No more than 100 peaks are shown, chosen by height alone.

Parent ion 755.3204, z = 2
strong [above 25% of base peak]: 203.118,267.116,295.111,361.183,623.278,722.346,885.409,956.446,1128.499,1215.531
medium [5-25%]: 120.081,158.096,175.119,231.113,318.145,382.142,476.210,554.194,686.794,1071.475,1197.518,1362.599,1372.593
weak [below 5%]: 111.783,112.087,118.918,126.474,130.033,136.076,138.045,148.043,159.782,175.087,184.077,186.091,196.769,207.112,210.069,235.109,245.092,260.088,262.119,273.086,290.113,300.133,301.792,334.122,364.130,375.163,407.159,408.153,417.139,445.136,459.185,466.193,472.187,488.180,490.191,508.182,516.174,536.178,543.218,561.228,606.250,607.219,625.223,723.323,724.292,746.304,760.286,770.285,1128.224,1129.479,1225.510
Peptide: M[Oxidation]FSGDAYVFDGER
Reliability: 0.99
Precursor error: +1.4 ppm
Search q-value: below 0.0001
Precursor neutral mass: 1508.626 Da
Stretches of unproven order: G11-E12
Fragment annotation: 112.087 immonium R-NH3, 120.081 immonium F, 136.076 immonium Y, 175.119 y1, 207.112 internal FS-CO, 231.113 b2-CH4SO, 235.109 internal FS, 260.088 internal SGD, 267.116 a2, 295.111 b2, 318.145 b3-CH4SO, 361.183 y3, 364.130 b3-H2O, 375.163 b4-CH4SO, 382.142 b3, 407.159 internal FSGD, 459.185 y4-NH3, 476.210 y4, 490.191 b5-CH4SO, 536.178 b5-H2O, 554.194 b5, 561.228 b6-CH4SO, 606.250 y5-NH3, 607.219 b6-H2O, 623.278 y5, 625.223 b6, 722.346 y6, 723.323 precursor-CH4SO^2, 724.292 b7-CH4SO, 770.285 b7-H2O, 885.409 y7, 956.446 y8, 1071.475 y9, 1128.499 y10, 1197.518 y11-H2O, 1215.531 y11, 1362.599 y12

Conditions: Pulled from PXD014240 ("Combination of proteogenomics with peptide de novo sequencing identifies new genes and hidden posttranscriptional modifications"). Species of origin: Sordaria macrospora. Conditions of this sample: strain: R19027 (wild type); genotype: wild type; genome: PRJNA391581; material: mycelium; time: 7 days; medium: BMM liquid medium; method: trypsin digestion, pH 8. Proteolysis: trypsin.